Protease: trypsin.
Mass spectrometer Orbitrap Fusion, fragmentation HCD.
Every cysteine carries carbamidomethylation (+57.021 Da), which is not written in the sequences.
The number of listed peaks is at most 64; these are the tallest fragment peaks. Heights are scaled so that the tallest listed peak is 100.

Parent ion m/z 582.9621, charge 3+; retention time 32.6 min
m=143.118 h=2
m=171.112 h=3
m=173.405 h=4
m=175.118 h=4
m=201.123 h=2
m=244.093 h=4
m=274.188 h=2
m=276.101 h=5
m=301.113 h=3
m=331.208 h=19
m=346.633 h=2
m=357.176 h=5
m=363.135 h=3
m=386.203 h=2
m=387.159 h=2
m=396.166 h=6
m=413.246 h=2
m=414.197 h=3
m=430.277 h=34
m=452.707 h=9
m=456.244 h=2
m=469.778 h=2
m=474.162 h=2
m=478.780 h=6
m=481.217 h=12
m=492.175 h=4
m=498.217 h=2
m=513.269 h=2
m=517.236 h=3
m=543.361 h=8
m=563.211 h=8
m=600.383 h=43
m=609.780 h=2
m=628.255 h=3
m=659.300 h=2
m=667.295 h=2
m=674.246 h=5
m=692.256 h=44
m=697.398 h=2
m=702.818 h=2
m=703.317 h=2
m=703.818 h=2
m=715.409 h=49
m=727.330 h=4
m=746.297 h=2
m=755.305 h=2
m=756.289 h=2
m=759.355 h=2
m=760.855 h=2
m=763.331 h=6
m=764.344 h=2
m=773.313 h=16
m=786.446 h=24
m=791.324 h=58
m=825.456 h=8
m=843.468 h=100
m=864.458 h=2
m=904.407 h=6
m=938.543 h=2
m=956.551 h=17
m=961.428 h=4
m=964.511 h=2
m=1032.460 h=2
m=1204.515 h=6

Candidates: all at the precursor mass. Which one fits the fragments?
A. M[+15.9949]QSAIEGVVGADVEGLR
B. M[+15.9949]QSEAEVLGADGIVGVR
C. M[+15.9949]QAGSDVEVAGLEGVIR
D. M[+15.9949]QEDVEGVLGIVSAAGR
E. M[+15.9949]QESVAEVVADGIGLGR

Option B.

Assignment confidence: 99%
Fragment annotation: 843.468 [y9], 791.324 [b7], 715.409 [y7], 692.256 [b6], 600.383 [y6], 430.277 [y4], 786.446 [y8], 331.208 [y3], 956.551 [y10], 773.313 [b7-18], 543.361 [y5], 825.456 [y9-18], 563.211 [b5], 904.407 [b8], 1204.515 [b12], 478.780 [y10^2], 763.331 [a7], 674.246 [b6-18], 357.176 [int. LGAD], 276.101 [b2], 244.093 [int. GAD], 175.118 [y1], 727.330 [b7-64], 492.175 [b4], 961.428 [b9], 171.112 [int. LG], 628.255 [b6-64], 301.113 [int. GADG], 363.135 [b3], 938.543 [y10-18], 1032.460 [b10], 274.188 [y2], 474.162 [b4-18], 143.118 [int. LG-28], 469.778 [y10-18^2], 697.398 [y7-18], 413.246 [y4-17]